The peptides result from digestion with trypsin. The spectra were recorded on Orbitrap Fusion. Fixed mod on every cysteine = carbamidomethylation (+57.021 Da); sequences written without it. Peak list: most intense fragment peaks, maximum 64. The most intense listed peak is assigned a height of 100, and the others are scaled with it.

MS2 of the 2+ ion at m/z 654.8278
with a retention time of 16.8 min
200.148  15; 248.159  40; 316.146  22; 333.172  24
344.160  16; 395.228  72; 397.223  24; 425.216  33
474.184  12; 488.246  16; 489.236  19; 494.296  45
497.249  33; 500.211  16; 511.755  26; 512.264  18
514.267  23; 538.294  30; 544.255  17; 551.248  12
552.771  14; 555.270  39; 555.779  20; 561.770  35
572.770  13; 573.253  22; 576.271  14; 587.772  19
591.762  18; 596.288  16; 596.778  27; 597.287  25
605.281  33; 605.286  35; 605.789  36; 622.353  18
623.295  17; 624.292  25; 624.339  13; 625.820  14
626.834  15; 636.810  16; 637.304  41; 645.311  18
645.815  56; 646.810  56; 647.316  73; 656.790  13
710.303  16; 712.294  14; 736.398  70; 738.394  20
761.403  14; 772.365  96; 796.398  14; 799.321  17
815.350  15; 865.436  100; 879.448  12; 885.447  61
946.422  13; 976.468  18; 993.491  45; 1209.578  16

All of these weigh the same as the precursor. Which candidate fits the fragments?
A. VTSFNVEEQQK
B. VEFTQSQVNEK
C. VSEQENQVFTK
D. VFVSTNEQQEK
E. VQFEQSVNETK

C, namely VSEQENQVFTK.

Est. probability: 90%
Labelled peaks:
248.159,y2
316.146,b3
395.228,y3
474.184,internal SEQE
488.246,y8-H2O++
494.296,y4
497.249,y8++
500.211,internal QENQ
552.771,y9-H2O++
561.770,y9++
573.253,b5
596.288,y10-H2O++
596.778,y10-NH3++
605.286,y10++
605.789,y10++ M+1
622.353,y5
645.815,prec-H2O++
736.398,y6
815.350,b7
865.436,y7
976.468,y8-NH3
993.491,y8
1209.578,y10